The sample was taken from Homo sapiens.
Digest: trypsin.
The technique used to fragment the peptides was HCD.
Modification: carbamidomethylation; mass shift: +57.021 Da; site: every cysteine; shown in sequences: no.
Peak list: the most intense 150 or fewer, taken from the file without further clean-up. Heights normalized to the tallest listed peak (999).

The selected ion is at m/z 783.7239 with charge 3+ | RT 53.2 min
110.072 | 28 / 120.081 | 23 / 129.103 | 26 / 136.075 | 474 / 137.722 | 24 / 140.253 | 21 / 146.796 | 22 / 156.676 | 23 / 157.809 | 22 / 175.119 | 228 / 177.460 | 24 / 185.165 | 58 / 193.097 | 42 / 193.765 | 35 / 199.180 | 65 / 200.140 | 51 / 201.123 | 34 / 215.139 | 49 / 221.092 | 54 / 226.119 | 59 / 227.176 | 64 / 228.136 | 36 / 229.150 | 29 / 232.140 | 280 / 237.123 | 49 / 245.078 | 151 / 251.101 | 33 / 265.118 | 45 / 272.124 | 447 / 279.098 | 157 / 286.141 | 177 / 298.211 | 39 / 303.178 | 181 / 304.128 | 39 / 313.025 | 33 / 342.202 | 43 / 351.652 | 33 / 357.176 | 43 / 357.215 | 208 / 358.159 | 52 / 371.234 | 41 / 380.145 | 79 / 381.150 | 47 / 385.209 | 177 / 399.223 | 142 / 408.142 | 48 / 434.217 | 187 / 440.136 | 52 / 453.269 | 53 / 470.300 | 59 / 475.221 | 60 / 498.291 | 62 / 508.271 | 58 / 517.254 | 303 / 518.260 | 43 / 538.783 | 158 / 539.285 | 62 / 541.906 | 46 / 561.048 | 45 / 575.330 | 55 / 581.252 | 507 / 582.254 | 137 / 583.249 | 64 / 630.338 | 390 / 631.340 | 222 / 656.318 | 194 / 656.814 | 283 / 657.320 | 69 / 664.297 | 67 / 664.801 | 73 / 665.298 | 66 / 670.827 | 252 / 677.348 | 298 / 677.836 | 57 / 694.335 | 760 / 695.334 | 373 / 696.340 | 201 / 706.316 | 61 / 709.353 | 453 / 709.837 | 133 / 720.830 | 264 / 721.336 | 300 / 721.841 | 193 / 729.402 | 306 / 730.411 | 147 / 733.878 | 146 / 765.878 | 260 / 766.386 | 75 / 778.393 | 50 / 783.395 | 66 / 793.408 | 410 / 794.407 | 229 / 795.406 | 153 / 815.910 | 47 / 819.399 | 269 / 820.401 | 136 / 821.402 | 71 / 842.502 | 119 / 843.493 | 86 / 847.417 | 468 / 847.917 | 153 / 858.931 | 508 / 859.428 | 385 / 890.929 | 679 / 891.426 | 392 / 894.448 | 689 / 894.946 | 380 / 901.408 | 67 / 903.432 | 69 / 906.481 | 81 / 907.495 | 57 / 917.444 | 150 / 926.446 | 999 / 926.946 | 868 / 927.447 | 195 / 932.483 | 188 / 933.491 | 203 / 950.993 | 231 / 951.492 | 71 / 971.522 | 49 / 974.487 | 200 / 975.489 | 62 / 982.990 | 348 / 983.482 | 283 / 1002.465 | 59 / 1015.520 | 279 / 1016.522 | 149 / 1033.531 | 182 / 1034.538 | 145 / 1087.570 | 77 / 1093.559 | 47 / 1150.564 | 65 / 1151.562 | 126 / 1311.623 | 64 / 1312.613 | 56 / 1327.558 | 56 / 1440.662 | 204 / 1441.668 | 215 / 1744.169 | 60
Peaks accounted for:
- a(2), 129.103
- imm(Y), 136.075
- y(1), 175.119
- y(2), 232.140
- b(3), 272.124
- int(GDL), 286.141
- int(LLA), 298.211
- int(DLL), 342.202
- a(4), 357.215
- b(4), 385.209
- int(GDLL), 399.223
- a(5), 470.300
- b(5), 498.291
- y(9)^2+, 538.783
- y(9)^2+ 13C, 539.285
- y(13)-CH4SO^2+, 733.878
- y(13)^2+, 765.878
- y(13)^2+ 13C, 766.386
- y(14)^2+, 847.417
- y(14)^2+ 13C, 847.917
- y(15)-CH4SO^2+, 858.931
- y(15)-CH4SO^2+ 13C, 859.428
- y(15)^2+, 890.929
- y(15)^2+ 13C, 891.426
- y(16)-CH4SO^2+, 894.448
- y(16)-CH4SO^2+ 13C, 894.946
- y(16)-H2O^2+, 917.444
- y(16)^2+, 926.446
- y(16)^2+ 13C, 926.946
- y(16)^2+ 13C2, 927.447
- y(17)-CH4SO^2+, 950.993
- y(17)-CH4SO^2+ 13C, 951.492
- y(17)-NH3^2+, 974.487
- y(17)^2+, 982.990
Candidate: VGDLLASYIPEDEALM[Oxidation]LRDGR (confidence 0.90)
Cleavages seen: 9 of 20 | Protein: Sodium channel modifier 1 (SCNM1, Q9BWG6) | Location: 21-41 | Taxon: Homo sapiens